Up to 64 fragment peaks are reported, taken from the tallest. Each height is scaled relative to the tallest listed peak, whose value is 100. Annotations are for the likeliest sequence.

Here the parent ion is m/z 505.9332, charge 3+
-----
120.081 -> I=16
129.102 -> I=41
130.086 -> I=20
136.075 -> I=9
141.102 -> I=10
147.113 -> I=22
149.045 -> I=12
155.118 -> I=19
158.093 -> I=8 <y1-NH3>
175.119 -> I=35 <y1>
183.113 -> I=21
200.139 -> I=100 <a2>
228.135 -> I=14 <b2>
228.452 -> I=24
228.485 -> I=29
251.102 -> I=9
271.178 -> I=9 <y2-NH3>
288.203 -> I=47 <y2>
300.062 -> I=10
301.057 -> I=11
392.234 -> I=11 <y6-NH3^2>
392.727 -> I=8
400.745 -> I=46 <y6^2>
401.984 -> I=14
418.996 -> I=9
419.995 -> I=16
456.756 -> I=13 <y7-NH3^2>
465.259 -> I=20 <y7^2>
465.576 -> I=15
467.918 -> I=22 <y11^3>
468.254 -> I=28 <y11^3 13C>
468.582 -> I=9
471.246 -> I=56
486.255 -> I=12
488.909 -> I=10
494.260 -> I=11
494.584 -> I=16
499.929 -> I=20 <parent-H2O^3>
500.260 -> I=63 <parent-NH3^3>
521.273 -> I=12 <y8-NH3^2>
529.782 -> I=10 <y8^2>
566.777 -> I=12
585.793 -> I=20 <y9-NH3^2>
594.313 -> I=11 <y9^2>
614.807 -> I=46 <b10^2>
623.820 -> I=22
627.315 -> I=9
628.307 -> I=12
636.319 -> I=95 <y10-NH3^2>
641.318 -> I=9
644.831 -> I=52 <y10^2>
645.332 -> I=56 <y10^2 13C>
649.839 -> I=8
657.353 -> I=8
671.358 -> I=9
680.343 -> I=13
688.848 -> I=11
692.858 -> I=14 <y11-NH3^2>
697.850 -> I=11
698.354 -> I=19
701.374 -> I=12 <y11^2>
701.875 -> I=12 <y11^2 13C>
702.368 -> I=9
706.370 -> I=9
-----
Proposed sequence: NLTEEERRAELR
ID confidence: confident, 99%
Could also be: none close
Chemical formula: C61H106N22O23; Species: Homo sapiens; Stretches of unproven order: R7-E10

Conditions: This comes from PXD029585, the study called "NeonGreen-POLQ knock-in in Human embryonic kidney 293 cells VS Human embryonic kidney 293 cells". The sample originates from Homo sapiens. Pull-down of endogenously NeonGreen-tagged DNA polymerase theta (Polθ) from nuclear extracts of HEK-293T knock-in cells to identify its binding partners, compared with the same beads incubated in extracts of untagged parental HEK cells. The study addresses how Polθ repairs DNA double-strand breaks in mitosis and interacts with homologous recombination proteins; three independent experiments were analysed. The protein sample was treated with trypsin for digestion. Instrument: Orbitrap Exploris 480; fragmentation: HCD.